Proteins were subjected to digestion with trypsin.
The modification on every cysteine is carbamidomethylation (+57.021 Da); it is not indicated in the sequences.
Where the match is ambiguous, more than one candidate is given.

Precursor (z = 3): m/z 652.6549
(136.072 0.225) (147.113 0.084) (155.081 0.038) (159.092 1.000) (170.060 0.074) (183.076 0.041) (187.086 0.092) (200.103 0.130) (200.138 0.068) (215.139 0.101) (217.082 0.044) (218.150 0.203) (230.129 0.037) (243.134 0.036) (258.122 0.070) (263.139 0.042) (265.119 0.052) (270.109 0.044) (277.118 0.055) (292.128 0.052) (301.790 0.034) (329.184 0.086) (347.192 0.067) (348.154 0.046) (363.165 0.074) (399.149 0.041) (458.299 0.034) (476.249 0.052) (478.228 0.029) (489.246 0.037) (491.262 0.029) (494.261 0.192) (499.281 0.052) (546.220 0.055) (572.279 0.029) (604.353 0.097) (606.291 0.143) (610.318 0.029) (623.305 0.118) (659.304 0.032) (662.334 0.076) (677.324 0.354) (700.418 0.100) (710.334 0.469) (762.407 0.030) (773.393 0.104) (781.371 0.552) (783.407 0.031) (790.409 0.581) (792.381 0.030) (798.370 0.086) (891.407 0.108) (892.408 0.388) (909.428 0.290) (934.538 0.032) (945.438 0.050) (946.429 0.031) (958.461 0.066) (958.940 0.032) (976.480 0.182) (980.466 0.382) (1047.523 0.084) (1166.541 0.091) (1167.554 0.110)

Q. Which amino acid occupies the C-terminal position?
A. Lysine, K.

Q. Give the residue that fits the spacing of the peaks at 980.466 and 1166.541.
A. The distance between the peaks is 186.075, which fits the residue mass of tryptophan (W), 186.079.

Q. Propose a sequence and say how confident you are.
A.
* DAKYQALWAQASEFEAK (0.99)

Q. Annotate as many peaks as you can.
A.
ion	m/z
y1	147.113
immonium W	159.092
internal-QA	200.103
y2-H2O	200.138
internal-SE	217.082
y2	218.150
internal-WA-CO	230.129
internal-WA	258.122
internal-EF	277.118
internal-YQ	292.128
y3-H2O	329.184
y3	347.192
internal-FEA	348.154
internal-YQA	363.165
y4-H2O	476.249
b4	478.228
internal-AKYQ	491.262
y4	494.261
b5	606.291
y5	623.305
b6	677.324
y6	710.334
y7	781.371
b7	790.409
y8-NH3	892.408
y8	909.428
b8	976.480
y9	980.466
b9	1047.523
y10	1166.541
y10 isotope	1167.554